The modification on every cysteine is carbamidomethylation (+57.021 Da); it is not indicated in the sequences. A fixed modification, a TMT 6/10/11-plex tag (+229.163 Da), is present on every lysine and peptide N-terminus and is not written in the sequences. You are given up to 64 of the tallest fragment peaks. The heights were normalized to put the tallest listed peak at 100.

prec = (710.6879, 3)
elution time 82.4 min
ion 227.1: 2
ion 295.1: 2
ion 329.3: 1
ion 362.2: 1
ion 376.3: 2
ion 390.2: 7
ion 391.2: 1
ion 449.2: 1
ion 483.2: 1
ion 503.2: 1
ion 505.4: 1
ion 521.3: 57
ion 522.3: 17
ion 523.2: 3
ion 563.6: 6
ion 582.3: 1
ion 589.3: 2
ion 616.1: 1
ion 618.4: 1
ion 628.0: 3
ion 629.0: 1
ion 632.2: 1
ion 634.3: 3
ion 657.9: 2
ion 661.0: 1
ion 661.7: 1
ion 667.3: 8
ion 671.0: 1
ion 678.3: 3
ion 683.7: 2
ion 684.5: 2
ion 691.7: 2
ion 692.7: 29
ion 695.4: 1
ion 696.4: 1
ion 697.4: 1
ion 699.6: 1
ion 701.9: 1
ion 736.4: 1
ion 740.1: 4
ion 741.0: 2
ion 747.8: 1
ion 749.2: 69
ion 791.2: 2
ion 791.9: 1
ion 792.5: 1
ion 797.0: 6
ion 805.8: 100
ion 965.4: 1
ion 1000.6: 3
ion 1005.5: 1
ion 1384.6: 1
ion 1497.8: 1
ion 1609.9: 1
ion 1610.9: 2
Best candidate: VFIM(ox)DNCEELIPEYL, 90%
Precursor mass error: +7.3 ppm; Cleavages seen: 6 of 14; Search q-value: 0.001; Species: Homo sapiens; Neutral mass: 2129.042 Da
Ion assignments: 805.8 b11 2+, 749.2 b10 2+, 521.3 y4, 692.7 b9 2+, 522.3 y4 isotope, 563.6 b7 2+, 740.1 b10-H2O 2+, 628.0 b8 2+, 634.3 y5, 295.1 y2, 1005.5 y8

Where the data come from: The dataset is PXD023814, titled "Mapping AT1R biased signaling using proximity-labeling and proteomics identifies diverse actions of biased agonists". The biological material was derived from Homo sapiens. Doxycycline-induced AT1R-APEX cells, biotin-phenol/H2O2 labeling, TCA precipitation, streptavidin enrichment, LysC/trypsin on-bead digestion, SL-TMT labeling and pooling, Sep-Pak C18; Orbitrap Fusion / Fusion Lumos LC-MS/MS. The sample: material: cells (streptavidin-enriched proximity-labeled proteins); genotype: doxycycline-inducible AT1R-APEX overexpression; extract: biotin-streptavidin enrichment; method: TMT multiplexed labeling, Orbitrap. enzyme=trypsin. Peptide fragmentation: CID. Expect fragment mass errors of up to 0.5 m/z.